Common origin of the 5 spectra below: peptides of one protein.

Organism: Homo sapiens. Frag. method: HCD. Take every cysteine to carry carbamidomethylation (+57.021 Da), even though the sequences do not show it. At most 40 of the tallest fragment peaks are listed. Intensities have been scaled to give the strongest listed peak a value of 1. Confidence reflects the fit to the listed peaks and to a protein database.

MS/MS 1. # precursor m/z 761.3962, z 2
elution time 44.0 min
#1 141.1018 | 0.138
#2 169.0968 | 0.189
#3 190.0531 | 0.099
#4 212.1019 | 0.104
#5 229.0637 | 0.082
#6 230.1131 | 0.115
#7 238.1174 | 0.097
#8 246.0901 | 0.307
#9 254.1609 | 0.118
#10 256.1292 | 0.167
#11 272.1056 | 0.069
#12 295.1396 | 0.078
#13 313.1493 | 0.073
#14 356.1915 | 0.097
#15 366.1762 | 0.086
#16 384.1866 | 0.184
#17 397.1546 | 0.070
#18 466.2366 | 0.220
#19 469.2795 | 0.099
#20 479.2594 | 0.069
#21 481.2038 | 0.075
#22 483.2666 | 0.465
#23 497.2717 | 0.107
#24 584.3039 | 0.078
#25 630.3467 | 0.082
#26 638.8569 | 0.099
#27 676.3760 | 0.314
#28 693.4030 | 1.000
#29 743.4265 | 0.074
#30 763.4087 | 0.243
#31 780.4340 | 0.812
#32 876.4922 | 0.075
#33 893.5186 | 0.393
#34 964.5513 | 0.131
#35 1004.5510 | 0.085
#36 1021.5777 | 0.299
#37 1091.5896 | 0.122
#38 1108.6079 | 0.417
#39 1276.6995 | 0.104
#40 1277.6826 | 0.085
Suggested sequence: MNPASGALSPLPRPN
Assignment confidence: confident, 99%
Fragment annotation:
230.1131	y2
483.2666	y4
693.4030	y6
780.4340	y7
893.5186	y8
964.5513	y9
1021.5777	y10
1108.6079	y11
1276.6995	y13
638.8569	y13²⁺
246.0901	b2
212.1019	y2-H2O
466.2366	y4-NH3
676.3760	y6-NH3
763.4087	y7-NH3
876.4922	y8-NH3
1004.5510	y10-NH3
1091.5896	y11-NH3
229.0637	b2-NH3
397.1546	b4-NH3
141.1018	int. PA-CO
169.0968	int. PA
238.1174	int. PAS-H2O
254.1609	int. PR
256.1292	int. PAS
313.1493	int. PASG
384.1866	int. PASGA
497.2717	int. PASGAL

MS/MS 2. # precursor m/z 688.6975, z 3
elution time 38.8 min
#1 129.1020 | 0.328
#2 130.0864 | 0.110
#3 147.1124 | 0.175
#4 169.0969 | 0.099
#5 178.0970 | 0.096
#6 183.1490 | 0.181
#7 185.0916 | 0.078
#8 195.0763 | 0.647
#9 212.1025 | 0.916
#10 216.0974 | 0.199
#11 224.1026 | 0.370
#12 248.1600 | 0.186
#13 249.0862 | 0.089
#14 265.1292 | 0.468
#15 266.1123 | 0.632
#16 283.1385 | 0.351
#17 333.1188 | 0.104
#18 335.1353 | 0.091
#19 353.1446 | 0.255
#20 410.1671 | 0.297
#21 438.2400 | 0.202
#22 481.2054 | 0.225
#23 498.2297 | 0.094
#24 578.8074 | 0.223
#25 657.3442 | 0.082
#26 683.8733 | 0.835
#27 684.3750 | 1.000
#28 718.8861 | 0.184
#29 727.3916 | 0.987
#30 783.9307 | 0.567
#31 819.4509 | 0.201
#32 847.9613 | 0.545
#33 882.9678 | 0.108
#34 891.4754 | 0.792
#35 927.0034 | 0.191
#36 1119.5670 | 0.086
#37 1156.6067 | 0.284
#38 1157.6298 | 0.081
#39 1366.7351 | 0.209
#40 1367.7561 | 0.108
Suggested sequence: NPASGALSPLPRPNGTANTTK
Assignment confidence: confident, 99%
Fragment annotation:
147.1124	y1
248.1600	y2
1156.6067	y11
578.8074	y11²⁺
1366.7351	y13
683.8733	y13²⁺
727.3916	y14²⁺
783.9307	y15²⁺
819.4509	y16²⁺
847.9613	y17²⁺
891.4754	y18²⁺
927.0034	y19²⁺
212.1025	b2
283.1385	b3
498.2297	b6
129.1020	y1-H2O
130.0864	y1-NH3
882.9678	y18-NH3²⁺
195.0763	b2-NH3
265.1292	b3-H2O
266.1123	b3-NH3
353.1446	b4-NH3
410.1671	b5-NH3
481.2054	b6-NH3
169.0969	int. PA
185.0916	int. SP
216.0974	int. NT
684.3750	y13²⁺ iso1

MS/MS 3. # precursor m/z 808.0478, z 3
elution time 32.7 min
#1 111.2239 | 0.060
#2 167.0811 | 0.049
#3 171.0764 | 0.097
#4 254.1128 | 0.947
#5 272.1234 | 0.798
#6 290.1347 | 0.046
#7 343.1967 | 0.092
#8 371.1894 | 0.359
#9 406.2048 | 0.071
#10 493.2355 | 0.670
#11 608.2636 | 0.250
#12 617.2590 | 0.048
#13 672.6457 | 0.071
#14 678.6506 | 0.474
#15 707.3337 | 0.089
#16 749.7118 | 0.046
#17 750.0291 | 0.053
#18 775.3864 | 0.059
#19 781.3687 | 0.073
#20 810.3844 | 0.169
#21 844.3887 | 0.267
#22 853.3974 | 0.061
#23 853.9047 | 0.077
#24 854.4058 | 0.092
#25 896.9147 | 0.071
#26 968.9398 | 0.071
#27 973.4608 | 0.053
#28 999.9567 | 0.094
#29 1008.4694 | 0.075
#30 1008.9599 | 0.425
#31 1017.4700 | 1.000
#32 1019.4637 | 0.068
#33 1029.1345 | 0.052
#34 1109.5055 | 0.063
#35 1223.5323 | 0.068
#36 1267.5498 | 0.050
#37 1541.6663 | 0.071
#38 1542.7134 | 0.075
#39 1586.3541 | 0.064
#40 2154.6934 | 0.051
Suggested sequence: STTVPGSSSGPLQNHQHVDSSSGR
Assignment confidence: confident, 99%
Fragment annotation:
406.2048	y4
493.2355	y5
608.2636	y6
707.3337	y7
844.3887	y8
1109.5055	y10
1223.5323	y11
781.3687	y14²⁺
853.3974	y16²⁺
896.9147	y17²⁺
968.9398	y19²⁺
1017.4700	y20²⁺
290.1347	b3
1008.9599	b20²⁺
1008.4694	y20-H2O²⁺
171.0764	b2-H2O
272.1234	b3-H2O
371.1894	b4-H2O
999.9567	b20-H2O²⁺
853.9047	y16²⁺ iso1
854.4058	y16²⁺ iso2

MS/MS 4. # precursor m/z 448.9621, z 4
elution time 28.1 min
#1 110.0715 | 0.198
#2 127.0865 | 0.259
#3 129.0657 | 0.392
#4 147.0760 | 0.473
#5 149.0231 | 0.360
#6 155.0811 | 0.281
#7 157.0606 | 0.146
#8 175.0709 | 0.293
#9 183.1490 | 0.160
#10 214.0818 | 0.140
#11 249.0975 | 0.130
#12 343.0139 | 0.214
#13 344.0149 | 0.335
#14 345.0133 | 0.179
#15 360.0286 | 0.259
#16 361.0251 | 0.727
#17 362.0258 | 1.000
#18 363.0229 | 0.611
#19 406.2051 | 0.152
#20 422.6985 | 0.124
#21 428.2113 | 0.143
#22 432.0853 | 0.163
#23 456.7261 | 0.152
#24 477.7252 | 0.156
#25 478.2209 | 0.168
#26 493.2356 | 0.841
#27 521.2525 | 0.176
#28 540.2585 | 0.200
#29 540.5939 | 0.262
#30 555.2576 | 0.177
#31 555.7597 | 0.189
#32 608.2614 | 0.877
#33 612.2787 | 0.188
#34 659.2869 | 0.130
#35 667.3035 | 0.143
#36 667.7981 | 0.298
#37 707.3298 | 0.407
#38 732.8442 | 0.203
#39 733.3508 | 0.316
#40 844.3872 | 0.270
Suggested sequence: SSGPLQNHQHVDSSSGR
Assignment confidence: confident, 99%
Fragment annotation:
406.2051	y4
493.2356	y5
608.2614	y6
707.3298	y7
844.3872	y8
422.6985	y8²⁺
555.2576	y10²⁺
612.2787	y11²⁺
732.8442	y13²⁺
521.2525	y14³⁺
540.2585	y15³⁺
175.0709	b2
477.7252	y9-H2O²⁺
667.7981	y12-NH3²⁺
157.0606	b2-H2O
214.0818	b3-H2O
667.3035	b7-NH3
147.0760	a2
127.0865	int. GP-CO
155.0811	int. GP
110.0715	imm H
540.5939	y15³⁺ iso1
555.7597	y10²⁺ iso1
733.3508	y13²⁺ iso1

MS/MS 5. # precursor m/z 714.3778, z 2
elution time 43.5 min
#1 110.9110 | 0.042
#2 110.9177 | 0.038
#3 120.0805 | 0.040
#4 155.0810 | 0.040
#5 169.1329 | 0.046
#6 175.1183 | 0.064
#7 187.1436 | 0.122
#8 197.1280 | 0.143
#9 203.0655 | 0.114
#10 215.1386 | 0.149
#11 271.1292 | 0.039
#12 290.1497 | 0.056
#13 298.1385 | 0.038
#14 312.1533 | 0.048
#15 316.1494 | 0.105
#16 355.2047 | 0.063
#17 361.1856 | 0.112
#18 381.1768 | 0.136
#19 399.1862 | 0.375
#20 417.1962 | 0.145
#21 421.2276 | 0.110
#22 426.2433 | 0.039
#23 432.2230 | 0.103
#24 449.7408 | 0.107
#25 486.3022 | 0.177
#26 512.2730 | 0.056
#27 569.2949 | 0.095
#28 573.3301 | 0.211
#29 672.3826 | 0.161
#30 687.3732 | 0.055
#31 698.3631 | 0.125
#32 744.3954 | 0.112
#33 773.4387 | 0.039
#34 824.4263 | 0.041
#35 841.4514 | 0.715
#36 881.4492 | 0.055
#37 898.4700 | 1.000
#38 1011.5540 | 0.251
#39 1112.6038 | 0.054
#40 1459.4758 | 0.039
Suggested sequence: SDLTLGPGNSPITR
Assignment confidence: confident, 99%
Fragment annotation:
175.1183	y1
486.3022	y4
573.3301	y5
687.3732	y6
744.3954	y7
841.4514	y8
421.2276	y8²⁺
898.4700	y9
449.7408	y9²⁺
1011.5540	y10
1112.6038	y11
203.0655	b2
316.1494	b3
417.1962	b4
824.4263	y8-NH3
881.4492	y9-NH3
298.1385	b3-H2O
399.1862	b4-H2O
512.2730	b5-H2O
569.2949	b6-H2O
155.0810	int. GP
187.1436	int. LT-CO
197.1280	int. LT-H2O
215.1386	int. LT

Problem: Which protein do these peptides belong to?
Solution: AMMECR1-like protein (AMMECR1L, Q6DCA0).

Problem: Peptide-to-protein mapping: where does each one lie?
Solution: STTVPGSSSGPLQNHQHVDSSSGR (38-61), SSGPLQNHQHVDSSSGR (45-61), SDLTLGPGNSPITR (65-78), MNPASGALSPLPRPN (79-93), NPASGALSPLPRPNGTANTTK (80-100).

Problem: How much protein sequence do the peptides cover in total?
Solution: Out of 310 residues, 60; that is 19%.